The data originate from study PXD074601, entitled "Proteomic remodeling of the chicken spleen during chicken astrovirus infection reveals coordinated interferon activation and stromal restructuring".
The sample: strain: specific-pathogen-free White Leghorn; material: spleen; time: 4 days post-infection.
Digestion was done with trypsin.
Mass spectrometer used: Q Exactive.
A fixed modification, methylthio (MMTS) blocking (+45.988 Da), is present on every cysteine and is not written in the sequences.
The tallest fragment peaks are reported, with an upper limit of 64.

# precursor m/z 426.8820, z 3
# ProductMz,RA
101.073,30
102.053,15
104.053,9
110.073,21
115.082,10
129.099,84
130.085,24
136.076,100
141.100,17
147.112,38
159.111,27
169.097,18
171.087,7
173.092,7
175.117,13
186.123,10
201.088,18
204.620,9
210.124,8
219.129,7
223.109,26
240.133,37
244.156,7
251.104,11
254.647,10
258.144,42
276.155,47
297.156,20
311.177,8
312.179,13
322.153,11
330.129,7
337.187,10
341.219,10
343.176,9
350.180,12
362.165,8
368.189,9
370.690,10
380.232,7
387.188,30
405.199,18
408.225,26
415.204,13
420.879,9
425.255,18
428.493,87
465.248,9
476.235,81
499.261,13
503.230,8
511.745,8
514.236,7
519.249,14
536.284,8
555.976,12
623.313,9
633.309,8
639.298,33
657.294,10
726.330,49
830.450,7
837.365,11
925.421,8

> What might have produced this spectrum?
QKPAQSYAEEK
Match probability: 0.99

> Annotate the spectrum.
130.09 is y1-NH3 | 136.08 is immonium Y | 147.11 is y1 | 169.10 is b3-NH3^2+ | 173.09 is internal AE-CO | 201.09 is internal AE | 223.11 is internal SY-CO | 240.13 is b2-NH3 | 251.10 is internal SY | 258.14 is y2-H2O | 276.16 is y2 | 297.16 is internal PAQ | 330.13 is internal AEE | 337.19 is b3-NH3 | 387.19 is y3-H2O | 405.20 is y3 | 408.23 is b4-NH3 | 420.88 is precursor-H2O^3+ | 425.26 is b4 | 476.24 is y4 | 503.23 is y9-NH3^2+ | 511.75 is y9^2+ | 536.28 is b5-NH3 | 623.31 is b6-NH3 | 639.30 is y5 | 726.33 is y6 | 837.37 is y7-NH3 | 925.42 is y8

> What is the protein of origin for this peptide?
Tropomodulin 3 (TMOD3, A0A8V0ZT40), residues 102 to 112.

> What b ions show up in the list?
b4.

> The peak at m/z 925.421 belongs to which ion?
m/z: 925.421 | Ion: y8 | Description: the last 8 residues (AQSYAEEK), charge 1+